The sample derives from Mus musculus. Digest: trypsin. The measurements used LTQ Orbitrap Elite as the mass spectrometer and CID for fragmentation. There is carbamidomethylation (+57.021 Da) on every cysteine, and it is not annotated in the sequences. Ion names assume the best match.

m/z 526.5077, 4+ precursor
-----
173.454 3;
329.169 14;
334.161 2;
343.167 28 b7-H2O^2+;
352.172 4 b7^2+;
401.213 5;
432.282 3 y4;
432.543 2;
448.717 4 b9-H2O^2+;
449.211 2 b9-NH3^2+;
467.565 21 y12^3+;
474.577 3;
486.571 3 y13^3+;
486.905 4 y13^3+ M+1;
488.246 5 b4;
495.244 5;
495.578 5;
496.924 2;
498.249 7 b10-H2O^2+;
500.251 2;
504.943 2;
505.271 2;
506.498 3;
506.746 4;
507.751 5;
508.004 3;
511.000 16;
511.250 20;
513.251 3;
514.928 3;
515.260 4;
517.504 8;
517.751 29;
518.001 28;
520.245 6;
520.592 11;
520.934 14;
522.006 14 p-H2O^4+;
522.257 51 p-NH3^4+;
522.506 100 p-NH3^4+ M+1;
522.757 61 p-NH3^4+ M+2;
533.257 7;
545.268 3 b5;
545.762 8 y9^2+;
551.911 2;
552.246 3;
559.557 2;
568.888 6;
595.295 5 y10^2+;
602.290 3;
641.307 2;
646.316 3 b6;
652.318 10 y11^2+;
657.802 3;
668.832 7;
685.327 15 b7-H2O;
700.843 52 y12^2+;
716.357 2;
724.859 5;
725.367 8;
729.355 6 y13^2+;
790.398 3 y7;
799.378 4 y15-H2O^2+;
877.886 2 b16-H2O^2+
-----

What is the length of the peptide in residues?
19 residues in total.

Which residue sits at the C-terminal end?
Lysine, i.e. K.

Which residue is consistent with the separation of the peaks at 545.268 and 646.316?
A difference of 101.048 is observed; it matches threonine (T), residue mass 101.048.

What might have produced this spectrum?
1) RETTGTGPNVYHENDTIAK, probability 99%

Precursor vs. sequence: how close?
Since the calculated m/z is 526.5080, the error works out to -0.6 ppm.

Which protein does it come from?
Vacuolar protein sorting-associated protein 26B (Vps26b, Q8C0E2), residues 212 to 230.

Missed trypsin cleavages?
1 in total, after R1.